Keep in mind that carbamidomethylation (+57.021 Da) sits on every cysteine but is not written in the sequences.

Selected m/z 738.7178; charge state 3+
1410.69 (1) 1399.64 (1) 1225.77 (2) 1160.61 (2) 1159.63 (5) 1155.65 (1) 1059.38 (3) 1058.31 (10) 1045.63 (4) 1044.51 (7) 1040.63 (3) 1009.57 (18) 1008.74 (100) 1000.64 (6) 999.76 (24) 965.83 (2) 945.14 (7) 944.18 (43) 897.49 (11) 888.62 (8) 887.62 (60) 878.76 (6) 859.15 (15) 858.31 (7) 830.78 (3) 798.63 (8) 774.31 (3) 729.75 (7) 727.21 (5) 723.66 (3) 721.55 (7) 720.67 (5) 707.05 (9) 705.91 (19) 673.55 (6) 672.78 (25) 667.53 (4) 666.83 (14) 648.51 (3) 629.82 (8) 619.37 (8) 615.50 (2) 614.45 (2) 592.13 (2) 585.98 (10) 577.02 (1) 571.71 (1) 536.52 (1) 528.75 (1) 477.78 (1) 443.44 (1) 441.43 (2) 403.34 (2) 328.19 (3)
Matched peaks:
328.19,b(3)
585.98,b(11)++
619.37,y(5)
629.82,y(16)+++
648.51,y(10)++
666.83,y(17)-H2O+++
672.78,y(17)+++
705.91,y(11)++ or y(18)+++
774.31,y(12)++
798.63,b(14)++
830.78,y(13)++
859.15,y(14)++
887.62,y(15)++
897.49,y(7)
944.18,y(16)++
999.76,y(17)-H2O++
1008.74,y(17)++
1044.51,y(8)
1045.63,y(8) iso1
1058.31,y(18)++
1159.63,y(9)
1160.61,y(9) iso1
1410.69,y(11)
Best candidate: VVEIGGIK[+8.0142]DK[+8.0142]DFYDSETFK[+8.0142]
How sure: 99%
Competing matches: none found
PTMs: a heavy SILAC label on K8, a heavy SILAC label on K10 and a heavy SILAC label on K19
Error: -0.1 ppm
Backbone bonds with an ion: 13 of 18
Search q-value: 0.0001
Protein match: Chorismate synthase (aroC, A6QH17)
Protein positions: 163-181
Protein's organism: Staphylococcus aureus
Measured neutral mass: 2213.132 Da
Order not shown by the fragments: Y13-D14, S15-K19

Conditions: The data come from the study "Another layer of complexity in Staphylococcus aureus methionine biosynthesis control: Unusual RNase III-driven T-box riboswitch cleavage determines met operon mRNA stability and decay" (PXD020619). Sample: Staphylococcus aureus subsp. aureus str. Newman. Conditions of this sample: strain: Newman; material: cells; medium: chemically defined medium without methionine; treatment: methionine addition after methionine deprivation; dose: 10 mM methionine. Protein cleavage by trypsin. MS2 resolution: low (0.5 m/z tolerance).